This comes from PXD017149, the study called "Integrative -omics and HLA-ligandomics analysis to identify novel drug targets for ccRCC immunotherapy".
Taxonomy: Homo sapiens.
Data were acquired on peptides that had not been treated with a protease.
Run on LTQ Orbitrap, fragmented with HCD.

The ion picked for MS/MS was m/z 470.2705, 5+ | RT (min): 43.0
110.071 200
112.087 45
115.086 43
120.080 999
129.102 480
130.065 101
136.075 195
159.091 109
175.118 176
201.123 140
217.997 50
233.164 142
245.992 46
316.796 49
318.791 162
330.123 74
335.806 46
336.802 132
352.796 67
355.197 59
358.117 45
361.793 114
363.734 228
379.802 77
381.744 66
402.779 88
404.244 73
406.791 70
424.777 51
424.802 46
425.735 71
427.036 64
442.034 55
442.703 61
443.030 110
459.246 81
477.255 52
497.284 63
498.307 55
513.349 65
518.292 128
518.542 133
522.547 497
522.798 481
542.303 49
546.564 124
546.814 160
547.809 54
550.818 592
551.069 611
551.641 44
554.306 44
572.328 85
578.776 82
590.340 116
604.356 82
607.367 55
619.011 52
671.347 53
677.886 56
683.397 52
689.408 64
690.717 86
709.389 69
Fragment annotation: 175.118 y1, 607.367 y4, 404.244 y6++, 497.284 y7++, 554.306 y8++, 677.886 b11++, 477.255 y3-NH3, 590.340 y4-NH3, 689.408 y5-NH3, 233.164 a2, 112.087 immonium R-NH3, 120.080 immonium F, 136.075 immonium Y, 159.091 immonium W
Best candidate: FLSKRNPRQINWTVLYRR
Certainty: 0.90
Next best: n/a
Error: -1.0 ppm | Backbone bonds with an ion: 5 of 17 | Taxon: Homo sapiens | Stretches of unproven order: F1-I10, T13-V14, L15-R17